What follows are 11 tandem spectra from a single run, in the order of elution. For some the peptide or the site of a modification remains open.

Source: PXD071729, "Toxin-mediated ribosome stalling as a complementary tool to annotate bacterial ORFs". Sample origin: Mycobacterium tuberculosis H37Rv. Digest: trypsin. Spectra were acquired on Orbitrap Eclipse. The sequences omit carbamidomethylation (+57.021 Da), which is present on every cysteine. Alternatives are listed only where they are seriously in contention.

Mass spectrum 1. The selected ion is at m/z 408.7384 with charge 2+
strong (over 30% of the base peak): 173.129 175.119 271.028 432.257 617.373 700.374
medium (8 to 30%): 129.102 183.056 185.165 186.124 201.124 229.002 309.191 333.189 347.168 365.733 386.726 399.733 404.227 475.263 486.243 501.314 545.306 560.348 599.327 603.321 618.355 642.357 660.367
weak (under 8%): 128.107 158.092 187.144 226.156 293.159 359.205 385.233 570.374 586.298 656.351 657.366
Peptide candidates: no peptide assigned
Precursor neutral mass: 815.462 Da

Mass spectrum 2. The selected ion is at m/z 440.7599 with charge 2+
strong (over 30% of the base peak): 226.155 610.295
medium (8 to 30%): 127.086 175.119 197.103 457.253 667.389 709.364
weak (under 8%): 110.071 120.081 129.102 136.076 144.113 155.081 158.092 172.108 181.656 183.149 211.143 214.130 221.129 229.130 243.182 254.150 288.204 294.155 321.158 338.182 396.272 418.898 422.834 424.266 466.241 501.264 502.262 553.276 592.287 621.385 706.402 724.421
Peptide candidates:
* GRPLPGAGR, tentative, 40%
Precursor neutral mass: 879.505 Da
Fragment annotation:
ion	m/z
y1-NH3	158.092
y1	175.119
b2-NH3	197.103
b2	214.130
y5(2+)	229.130
b3-NH3	294.155
a4	396.272
b4	424.266
y5	457.253
y7	667.389
b8	706.402

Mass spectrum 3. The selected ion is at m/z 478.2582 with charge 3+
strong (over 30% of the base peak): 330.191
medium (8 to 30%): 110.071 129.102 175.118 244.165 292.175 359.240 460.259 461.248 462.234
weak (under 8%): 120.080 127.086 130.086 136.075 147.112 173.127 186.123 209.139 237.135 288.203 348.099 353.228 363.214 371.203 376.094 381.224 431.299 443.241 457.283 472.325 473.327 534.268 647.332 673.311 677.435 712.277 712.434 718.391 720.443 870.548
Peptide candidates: not identified
Precursor neutral mass: 1431.753 Da

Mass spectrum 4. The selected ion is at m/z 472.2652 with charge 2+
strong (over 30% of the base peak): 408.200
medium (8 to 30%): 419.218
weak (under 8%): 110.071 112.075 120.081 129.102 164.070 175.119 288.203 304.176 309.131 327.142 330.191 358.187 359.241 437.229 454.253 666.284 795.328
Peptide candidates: not identified
Precursor neutral mass: 942.516 Da

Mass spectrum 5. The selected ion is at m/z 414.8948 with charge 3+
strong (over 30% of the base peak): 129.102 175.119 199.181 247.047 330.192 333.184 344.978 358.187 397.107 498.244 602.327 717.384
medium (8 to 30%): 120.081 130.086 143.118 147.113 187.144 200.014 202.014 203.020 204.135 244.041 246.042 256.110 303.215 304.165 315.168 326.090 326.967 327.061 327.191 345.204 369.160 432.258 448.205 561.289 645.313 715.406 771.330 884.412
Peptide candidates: no peptide assigned
Precursor neutral mass: 1241.663 Da

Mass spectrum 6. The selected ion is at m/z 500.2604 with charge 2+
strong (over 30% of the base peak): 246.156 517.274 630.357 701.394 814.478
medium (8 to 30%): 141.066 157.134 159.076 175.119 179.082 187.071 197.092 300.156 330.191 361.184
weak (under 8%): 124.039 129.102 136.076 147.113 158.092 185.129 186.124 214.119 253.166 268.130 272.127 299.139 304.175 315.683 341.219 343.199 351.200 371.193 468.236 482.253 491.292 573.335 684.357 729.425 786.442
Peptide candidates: no reliable match
Precursor neutral mass: 998.506 Da

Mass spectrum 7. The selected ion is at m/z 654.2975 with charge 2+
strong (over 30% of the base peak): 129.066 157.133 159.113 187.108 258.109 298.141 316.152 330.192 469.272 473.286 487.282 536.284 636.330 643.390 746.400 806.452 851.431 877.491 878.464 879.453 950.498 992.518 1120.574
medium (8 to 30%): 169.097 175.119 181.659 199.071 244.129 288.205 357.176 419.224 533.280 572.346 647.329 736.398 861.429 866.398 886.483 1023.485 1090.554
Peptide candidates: unknown
Precursor neutral mass: 1306.580 Da
Seems to contain ions of: SVGADAYAVAVQR, 2+, precursor 653.84. Ions: y1 175.119, b2 187.108, b3 244.129, y4 473.286, y6 643.390, y7 806.452, y8 877.491, y9 992.518, y11 1120.574

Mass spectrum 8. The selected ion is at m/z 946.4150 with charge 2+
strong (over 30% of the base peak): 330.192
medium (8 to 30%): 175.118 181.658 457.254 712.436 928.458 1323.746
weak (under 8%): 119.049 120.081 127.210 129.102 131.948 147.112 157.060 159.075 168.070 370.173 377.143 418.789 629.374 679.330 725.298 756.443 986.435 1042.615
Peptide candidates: unassigned
Precursor neutral mass: 1890.815 Da

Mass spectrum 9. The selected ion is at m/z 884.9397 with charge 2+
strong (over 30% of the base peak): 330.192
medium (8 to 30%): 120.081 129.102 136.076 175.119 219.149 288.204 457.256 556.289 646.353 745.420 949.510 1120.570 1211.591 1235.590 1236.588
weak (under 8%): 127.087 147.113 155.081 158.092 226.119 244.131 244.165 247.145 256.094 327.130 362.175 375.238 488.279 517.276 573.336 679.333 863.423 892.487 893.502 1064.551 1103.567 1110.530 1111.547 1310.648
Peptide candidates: none found
Precursor neutral mass: 1767.865 Da

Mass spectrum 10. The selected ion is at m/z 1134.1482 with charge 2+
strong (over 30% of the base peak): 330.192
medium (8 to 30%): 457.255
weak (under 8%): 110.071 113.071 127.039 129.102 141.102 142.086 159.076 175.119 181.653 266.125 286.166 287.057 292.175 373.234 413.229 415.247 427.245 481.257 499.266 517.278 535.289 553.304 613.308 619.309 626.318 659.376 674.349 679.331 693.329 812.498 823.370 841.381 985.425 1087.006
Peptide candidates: not identified
Precursor neutral mass: 2266.282 Da

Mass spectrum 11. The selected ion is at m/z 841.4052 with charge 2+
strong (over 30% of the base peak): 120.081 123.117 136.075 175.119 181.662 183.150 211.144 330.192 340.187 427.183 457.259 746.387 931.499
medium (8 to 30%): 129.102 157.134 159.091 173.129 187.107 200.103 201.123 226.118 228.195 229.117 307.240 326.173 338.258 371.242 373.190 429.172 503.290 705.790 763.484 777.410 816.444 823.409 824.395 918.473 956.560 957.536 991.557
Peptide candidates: no peptide assigned
Precursor neutral mass: 1680.796 Da